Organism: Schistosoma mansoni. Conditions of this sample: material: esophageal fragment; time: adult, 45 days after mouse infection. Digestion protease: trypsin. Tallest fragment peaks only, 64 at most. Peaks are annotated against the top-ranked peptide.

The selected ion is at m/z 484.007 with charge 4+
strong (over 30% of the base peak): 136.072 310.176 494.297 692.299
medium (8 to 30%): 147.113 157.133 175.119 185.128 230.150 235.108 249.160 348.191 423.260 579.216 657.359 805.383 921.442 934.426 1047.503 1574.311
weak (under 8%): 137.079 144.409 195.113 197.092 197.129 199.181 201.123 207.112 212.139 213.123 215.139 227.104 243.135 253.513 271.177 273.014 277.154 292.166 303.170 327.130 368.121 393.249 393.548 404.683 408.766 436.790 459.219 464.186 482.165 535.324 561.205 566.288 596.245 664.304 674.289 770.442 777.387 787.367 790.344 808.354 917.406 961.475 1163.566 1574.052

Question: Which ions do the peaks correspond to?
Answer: 310.176 [y2]; 494.297 [y4]; 692.299 [int PNDHDL]; 147.113 [y1]; 579.216 [int PNDHD]; 657.359 [y5]; 423.260 [y3]; 230.150 [b2]; 348.191 [int LYA]; 921.442 [b8]; 212.139 [b2-18]; 292.166 [y2-18]; 770.442 [y6]; 1163.566 [b10]; 808.354 [b7]; 327.130 [int PND]; 464.186 [int PNDH]; 368.121 [int DHD]; 790.344 [b7-18]; 213.123 [b2-17]; 404.683 [b7^2]; 482.165 [int NDHD]

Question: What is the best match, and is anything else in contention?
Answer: TKPNDHDLLELYALYK
Reliability: high

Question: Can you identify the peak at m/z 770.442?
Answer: m/z 770.442 is y6: the last 6 residues (LYALYK), charge 1+.